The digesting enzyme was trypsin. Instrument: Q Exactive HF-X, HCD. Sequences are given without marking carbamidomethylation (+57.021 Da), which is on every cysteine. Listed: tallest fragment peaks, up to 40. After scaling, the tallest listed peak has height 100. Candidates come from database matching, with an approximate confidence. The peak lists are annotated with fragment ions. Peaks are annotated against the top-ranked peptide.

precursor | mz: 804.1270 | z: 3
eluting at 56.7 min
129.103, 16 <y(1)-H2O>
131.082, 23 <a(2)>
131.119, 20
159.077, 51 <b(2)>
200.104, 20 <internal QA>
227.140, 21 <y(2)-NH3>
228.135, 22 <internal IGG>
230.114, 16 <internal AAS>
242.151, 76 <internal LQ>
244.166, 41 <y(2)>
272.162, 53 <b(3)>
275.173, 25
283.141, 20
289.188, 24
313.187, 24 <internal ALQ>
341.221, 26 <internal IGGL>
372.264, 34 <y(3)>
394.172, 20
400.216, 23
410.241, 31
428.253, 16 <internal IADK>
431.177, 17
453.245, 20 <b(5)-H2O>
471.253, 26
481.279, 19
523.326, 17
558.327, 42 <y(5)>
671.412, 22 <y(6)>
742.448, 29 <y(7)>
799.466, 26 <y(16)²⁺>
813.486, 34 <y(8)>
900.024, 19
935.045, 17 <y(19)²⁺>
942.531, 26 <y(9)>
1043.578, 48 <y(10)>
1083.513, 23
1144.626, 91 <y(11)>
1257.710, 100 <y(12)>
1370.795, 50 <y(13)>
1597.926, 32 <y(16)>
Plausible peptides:
- SALQAAASIGGLILTTEAAIADKPK - 0.99
Theoretical neutral mass: 2409.3479 Da | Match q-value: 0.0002 | Precursor neutral mass: 2409.359 Da